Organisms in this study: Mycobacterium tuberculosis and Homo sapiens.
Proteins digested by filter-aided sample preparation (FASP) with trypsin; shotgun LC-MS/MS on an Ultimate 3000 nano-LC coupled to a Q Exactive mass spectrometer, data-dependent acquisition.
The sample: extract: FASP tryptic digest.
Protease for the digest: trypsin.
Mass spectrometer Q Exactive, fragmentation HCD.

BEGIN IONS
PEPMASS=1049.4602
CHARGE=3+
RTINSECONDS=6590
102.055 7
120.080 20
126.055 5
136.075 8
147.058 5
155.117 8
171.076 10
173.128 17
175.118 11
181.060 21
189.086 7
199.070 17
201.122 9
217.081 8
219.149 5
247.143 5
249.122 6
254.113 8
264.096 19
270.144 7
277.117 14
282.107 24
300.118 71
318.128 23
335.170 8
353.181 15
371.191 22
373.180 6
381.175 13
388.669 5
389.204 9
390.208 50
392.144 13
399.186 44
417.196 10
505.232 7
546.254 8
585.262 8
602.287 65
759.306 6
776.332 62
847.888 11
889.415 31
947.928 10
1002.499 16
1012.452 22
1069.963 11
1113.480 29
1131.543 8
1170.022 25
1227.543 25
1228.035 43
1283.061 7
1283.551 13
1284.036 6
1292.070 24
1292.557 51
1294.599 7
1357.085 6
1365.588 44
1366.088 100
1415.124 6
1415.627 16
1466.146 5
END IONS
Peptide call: ESTVFEDLSDEAERDEYELLC[Propionamide]PDNTR 90%
Mods: propionamide on C21; Molecular formula: C131H200N34O54S; Precursor mass error: -2.6 ppm; Share of listed intensity explained: 79%; Cleavages seen: 19 of 25; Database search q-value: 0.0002; Protein match: Lactotransferrin (LTF, P02788); Residues: 230-255; Species: Homo sapiens
Fragment ions: 102.055: a1 | 120.080: imm. F | 136.075: imm. Y | 173.128: int(TV-CO) | 175.118: y1 | 189.086: a2 | 199.070: b2-H2O | 201.122: int(TV) | 217.081: b2 | 219.149: int(VF-CO) | 247.143: int(VF) | 249.122: int(FE-CO) | 277.117: int(FE) | 300.118: b3-H2O | 318.128: b3 | 373.180: y3-NH3 | 388.669: y6(2+) | 389.204: a4 | 390.208: y3 | 392.144: int(FED) | 399.186: b4-H2O | 417.196: b4 | 505.232: y4 | 546.254: b5-H2O | 585.262: y5-NH3 | 602.287: y5 | 759.306: y6-NH3 | 776.332: y6 | 847.888: y13(2+) | 889.415: y7 | 947.928: y15(2+) | 1002.499: y8 | 1012.452: y16(2+) | 1069.963: y17(2+) | 1113.480: y18(2+) | 1131.543: y9 | 1170.022: y19(2+) | 1227.543: y20(2+) | 1228.035: y20(2+) iso1 | 1283.061: y21-H2O(2+) | 1283.551: y21-NH3(2+) | 1294.599: y10 | 1357.085: y22-NH3(2+) | 1365.588: y22(2+) | 1366.088: y22(2+) iso1 | 1415.124: y23(2+) | 1415.627: y23(2+) iso1